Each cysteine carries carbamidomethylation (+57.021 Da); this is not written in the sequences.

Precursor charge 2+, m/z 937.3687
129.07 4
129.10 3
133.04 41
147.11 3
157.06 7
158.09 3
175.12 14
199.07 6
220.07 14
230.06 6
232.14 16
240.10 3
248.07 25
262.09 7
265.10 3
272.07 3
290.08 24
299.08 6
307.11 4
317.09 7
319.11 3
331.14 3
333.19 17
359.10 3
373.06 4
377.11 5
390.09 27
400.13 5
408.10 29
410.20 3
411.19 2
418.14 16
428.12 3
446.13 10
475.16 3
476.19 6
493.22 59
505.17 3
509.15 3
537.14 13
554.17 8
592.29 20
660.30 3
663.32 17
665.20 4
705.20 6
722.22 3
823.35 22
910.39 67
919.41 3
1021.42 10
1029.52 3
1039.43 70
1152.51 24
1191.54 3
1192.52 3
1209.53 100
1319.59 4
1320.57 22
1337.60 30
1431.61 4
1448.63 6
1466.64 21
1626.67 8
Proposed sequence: CSCEQGLESCAVCTGR
Probability: 99%
Elemental formula: C69H116N24O29S4
Calculated mass: 1872.7223 Da
Error: +0.3 ppm
Matched intensity: 89%
Bonds covered: 14 of 15
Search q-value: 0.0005
Precursor neutral mass: 1872.723 Da
Fragment ions: a1 = 133.04, y1-NH3 = 158.09, y1 = 175.12, a2 = 220.07, b2-H2O = 230.06, y2 = 232.14, b2 = 248.07, int. CT = 262.09, int. CE-H2O = 272.07, int. CE = 290.08, int. SCA = 319.11, int. CAV = 331.14, y3 = 333.19, int. SCE-H2O = 359.10, int. SCE = 377.11, b3-H2O = 390.09, int. CEQ-H2O = 400.13, b3 = 408.10, int. CEQ = 418.14, y4-NH3 = 476.19, y4 = 493.22, int. SCEQ = 505.17, a4 = 509.15, b4 = 537.14, y5 = 592.29, y12-H2O 2+ = 660.30, y6 = 663.32, b5 = 665.20, b6-NH3 = 705.20, b6 = 722.22, y7 = 823.35, y8 = 910.39, y9-H2O = 1021.42, y9 = 1039.43, y10 = 1152.51, y11-NH3 = 1192.52, y11 = 1209.53, y12-H2O = 1319.59, y12-NH3 = 1320.57, y12 = 1337.60, y13-H2O = 1448.63, y13 = 1466.64, y14 = 1626.67

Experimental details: Species listed for the study: Spodoptera frugiperda and Trichoplusia ni. Experimental condition: strain: Sf21; material: cells; extract: tryptic peptides, high pH reversed-phase prefractionated; method: MaxQuant Andromeda peak list, HCD FTMS. The peptides come from proteins digested with trypsin. Where isotope peaks gave a fragment's charge, it was converted to its singly charged m/z.